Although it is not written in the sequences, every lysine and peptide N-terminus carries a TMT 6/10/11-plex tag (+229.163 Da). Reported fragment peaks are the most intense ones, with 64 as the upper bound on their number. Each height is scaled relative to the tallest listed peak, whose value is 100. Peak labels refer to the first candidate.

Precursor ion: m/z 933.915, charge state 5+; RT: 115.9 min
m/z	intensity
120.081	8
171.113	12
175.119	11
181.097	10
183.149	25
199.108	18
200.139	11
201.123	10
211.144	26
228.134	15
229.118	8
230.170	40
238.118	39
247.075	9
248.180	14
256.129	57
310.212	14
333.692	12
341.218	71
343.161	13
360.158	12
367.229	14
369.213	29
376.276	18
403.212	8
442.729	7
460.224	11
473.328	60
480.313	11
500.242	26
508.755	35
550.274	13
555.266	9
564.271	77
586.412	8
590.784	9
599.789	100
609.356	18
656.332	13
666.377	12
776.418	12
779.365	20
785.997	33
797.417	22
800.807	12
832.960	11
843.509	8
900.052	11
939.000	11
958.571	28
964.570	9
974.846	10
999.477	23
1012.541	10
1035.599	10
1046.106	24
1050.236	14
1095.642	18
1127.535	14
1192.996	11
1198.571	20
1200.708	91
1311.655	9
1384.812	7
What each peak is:
y1: 175.119
y3: 403.212
y6: 958.571
y10++: 785.997
y11++: 843.509
y12++: 900.052
y13++: 964.570
y14++: 1046.106
y15++: 1095.642
y17++: 1200.708
y17+++: 800.807
y21++: 1384.812
b1: 367.229
b2: 480.313
b3: 609.356
b4: 666.377
b4++: 333.692
b5: 797.417
b6++: 442.729
b7: 999.477
b7++: 500.242
b8: 1127.535
b8++: 564.271
b9: 1198.571
b9++: 599.789
b10: 1311.655
b10++: 656.332
b12++: 779.365
b8-H2O++: 555.266
b9-H2O++: 590.784
int GI: 171.113
int PT-H2O: 181.097
int LP-CO: 183.149
int PT: 199.108
int LN-CO: 200.139
int DL-CO: 201.123
int LP: 211.144
int LN: 228.134
int DL: 229.118
int PTG-H2O: 238.118
int MD: 247.075
int PTG: 256.129
int PIV: 310.212
int LNL: 341.218
int DLN: 343.161
int IMD: 360.158
int LPTG: 369.213
tag ion: 230.170
Shortlist:
* HLEGMSDQAIMDLNLPTGIPIVYELDAALKPTKPMR, 0.99
Mods: only the fixed ones
Elemental formula: C200[13C]12H349N48[15N]3O59S3
Share of listed intensity explained: 81%
Bond coverage: 22 of 35
Protein: Phosphoglycerate mutase (PGAM2, A0A9L0SBP2)
Residues: 196-231
Species: Equus caballus
Neutral mass: 4664.539 Da

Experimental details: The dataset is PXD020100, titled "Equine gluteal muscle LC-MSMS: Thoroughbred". Organism: Equus caballus. Sample details: strain: Thoroughbred; material: gluteus medius muscle; mixed groups: 5 RER-susceptible and 5 control horses in one TMT11 multiplex. The proteins underwent trypsin digestion. Instrument | Q Exactive HF.